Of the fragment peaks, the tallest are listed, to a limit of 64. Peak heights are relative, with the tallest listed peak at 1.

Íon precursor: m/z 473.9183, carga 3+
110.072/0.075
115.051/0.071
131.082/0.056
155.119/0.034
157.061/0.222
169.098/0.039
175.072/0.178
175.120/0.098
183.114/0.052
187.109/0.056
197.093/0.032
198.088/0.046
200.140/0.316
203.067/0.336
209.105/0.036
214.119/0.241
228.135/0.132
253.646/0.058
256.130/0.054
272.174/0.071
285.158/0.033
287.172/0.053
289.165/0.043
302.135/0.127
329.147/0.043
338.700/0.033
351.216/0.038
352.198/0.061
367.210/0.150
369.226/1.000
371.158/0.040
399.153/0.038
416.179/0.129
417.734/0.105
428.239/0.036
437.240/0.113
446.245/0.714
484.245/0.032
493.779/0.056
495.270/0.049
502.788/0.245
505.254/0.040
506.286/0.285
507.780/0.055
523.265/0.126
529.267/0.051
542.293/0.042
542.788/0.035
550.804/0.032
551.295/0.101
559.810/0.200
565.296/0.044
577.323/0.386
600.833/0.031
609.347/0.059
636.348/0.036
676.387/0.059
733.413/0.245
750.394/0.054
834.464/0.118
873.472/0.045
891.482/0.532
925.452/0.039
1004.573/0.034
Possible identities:
  SDVNIGTGVAHPPR (confidence 99%)
PTMs: none
Formula: C60H98N20O20
Calculated monoisotopic mass: 1418.7266 Da
Precursor mass error: +4.5 ppm
Neutral mass: 1418.733 Da
Residues the ladder does not order: S1-D2
Ions assigned: Imm-H (110.072) | a2 (175.072) | y1 (175.120) | int. NI-28 (200.140) | b2 (203.067) | int. AH (209.105) | int. VN (214.119) | int. NI (228.135) | y4^2+ (253.646) | y2 (272.174) | int. NIG (285.158) | y5^2+ (289.165) | b3 (302.135) | int. DVN (329.147) | y6^2+ (338.700) | y3-18 (351.216) | y3-17 (352.198) | y7^2+ (367.210) | y3 (369.226) | b4-17 (399.153) | b4 (416.179) | y8^2+ (417.734) | y9-18^2+ (437.240) | y9^2+ (446.245) | y10-18^2+ (493.779) | y10^2+ (502.788) | y4 (506.286) | b5 (529.267) | y11-18^2+ (550.804) | y11-17^2+ (551.295) | y11^2+ (559.810) | y5 (577.323) | y12-17^2+ (600.833) | y12^2+ (609.347) | y6 (676.387) | y7 (733.413) | y8 (834.464) | y9-18 (873.472) | y9 (891.482) | y10 (1004.573)

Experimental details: Sample: Homo sapiens. Fragmentation technique: HCD.